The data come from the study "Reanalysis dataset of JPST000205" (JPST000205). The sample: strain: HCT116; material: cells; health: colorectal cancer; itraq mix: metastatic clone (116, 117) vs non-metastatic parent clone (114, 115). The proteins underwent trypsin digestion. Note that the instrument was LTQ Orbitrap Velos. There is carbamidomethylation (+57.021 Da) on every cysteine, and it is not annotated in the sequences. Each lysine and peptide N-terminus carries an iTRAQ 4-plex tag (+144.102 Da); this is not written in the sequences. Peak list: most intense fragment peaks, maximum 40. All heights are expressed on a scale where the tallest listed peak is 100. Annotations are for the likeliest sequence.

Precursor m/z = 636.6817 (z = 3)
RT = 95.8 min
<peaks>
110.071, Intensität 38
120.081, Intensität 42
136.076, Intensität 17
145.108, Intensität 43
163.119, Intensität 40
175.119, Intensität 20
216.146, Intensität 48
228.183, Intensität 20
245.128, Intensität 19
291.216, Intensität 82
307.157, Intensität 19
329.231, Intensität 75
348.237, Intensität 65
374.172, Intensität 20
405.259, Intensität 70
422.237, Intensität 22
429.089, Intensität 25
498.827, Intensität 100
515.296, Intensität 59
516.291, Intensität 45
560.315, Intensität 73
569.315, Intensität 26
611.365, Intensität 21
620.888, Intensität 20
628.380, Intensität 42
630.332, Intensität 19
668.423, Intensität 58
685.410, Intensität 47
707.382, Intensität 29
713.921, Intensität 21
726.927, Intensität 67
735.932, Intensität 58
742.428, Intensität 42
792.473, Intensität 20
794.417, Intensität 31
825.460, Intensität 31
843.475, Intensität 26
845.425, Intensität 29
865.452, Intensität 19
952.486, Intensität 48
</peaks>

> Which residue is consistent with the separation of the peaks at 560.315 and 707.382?
Delta = 147.067; match: phenylalanine (F) (residue mass 147.068).

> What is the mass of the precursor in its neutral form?
Using (m/z − 1.00728) × 3, the mass is 1907.023 Da.

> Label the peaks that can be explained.
* 120.081 = imm F
* 175.119 = y1
* 515.296 = b3
* 560.315 = y6
* 628.380 = b4
* 707.382 = y7
* 742.428 = b5
* 794.417 = y8
* 825.460 = b6-H2O
* 843.475 = b6
* 865.452 = y9
* 952.486 = y10

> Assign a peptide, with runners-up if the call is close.
QIEINTISASFGGLASR, 0.99

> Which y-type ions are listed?
y1, y6, y7, y8, y9 and y10.

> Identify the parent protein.
Glutathione synthetase (GSS, P48637), residues 142 to 158.

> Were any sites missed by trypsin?
There are none.